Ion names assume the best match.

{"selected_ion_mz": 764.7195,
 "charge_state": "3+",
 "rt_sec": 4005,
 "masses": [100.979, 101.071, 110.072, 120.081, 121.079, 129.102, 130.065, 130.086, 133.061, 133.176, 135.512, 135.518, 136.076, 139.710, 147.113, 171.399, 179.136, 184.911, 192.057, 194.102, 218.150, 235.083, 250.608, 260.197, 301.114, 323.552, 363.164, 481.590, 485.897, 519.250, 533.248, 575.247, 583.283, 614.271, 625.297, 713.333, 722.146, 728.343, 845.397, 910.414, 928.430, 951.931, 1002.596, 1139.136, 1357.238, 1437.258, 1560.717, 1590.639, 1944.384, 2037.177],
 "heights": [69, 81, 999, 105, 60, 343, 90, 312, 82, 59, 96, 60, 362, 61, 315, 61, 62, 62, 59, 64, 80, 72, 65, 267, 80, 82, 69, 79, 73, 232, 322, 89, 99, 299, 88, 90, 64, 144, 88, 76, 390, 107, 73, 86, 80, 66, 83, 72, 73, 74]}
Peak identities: y1 +K at 147.113; y2 +L at 260.197; b5 at 614.271; b6 +V at 713.333; b8 +SQ at 928.430; b9(2+) +H at 533.248; b12(2+) +VYQ at 728.343; b14(2+) +AY at 845.397; y1-H2O at 129.102; y1-NH3 at 130.086; b8-H2O at 910.414; b16-NH3(2+) at 951.931; int(YQA) at 363.164; immonium Q at 101.071; immonium H at 110.072; immonium Y at 136.076
Candidates:
1. C[+57.0215]RAPEVSQHVYQAYETILK - probable, 90%
PTMs: carbamidomethylation on C1; Formula: C101H158N28O31S; Error: -0.1 ppm; Backbone bonds with an ion: 8 of 18; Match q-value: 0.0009; Source protein: AP-1 complex subunit beta-1 (Ap1b1, O35643); Residues: 924-942; Order taken from the database: C1-E5, S7-Q8, V10-Q12, A13-Y14, E15-I17

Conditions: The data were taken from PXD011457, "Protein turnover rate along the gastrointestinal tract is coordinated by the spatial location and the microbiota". Sample source (organism): Mus musculus. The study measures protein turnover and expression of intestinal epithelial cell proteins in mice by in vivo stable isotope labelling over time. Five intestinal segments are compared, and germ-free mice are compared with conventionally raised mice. Sample details: fraction: SAX fraction pH 3. Digestion enzyme: trypsin. Fragmentation was done with HCD.